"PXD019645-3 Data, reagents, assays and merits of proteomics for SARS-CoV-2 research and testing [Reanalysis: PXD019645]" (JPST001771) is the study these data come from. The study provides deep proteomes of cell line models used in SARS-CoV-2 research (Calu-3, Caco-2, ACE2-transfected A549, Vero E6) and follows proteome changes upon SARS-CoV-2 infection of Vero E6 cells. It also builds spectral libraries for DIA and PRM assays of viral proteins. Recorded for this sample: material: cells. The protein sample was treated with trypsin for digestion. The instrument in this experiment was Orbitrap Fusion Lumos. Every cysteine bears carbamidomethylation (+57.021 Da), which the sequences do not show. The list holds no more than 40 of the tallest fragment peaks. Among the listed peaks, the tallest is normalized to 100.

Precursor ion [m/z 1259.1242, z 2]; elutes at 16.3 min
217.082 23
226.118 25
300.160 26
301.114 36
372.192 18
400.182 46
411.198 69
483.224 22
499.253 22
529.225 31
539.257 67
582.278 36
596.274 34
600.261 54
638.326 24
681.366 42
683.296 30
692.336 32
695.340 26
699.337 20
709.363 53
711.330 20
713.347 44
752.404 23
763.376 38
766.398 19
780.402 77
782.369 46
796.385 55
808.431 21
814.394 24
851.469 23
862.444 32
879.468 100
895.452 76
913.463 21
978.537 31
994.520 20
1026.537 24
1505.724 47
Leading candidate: GGGEVEALTVVPQGQQGLAVFTSESG - probable, 90%
PTMs: none
Elemental formula: C108H173N29O40
Theoretical neutral mass: 2516.2395 Da
Precursor error: -2.2 ppm
Share of listed intensity explained: 42%
Bond coverage: 8 of 25
Neutral mass: 2516.234 Da
Residues the ladder does not order: G1-E4, P12-G26
Fragment assignments:
895.452 → b10-H2O
411.198 → internal PQGQ
539.257 → internal PQGQQ
796.385 → b9-H2O
600.261 → b7
1505.724 → y15
400.182 → b5
713.347 → b8
301.114 → b4
529.225 → b6
695.340 → b8-H2O
814.394 → b9
913.463 → b10
994.520 → b11-H2O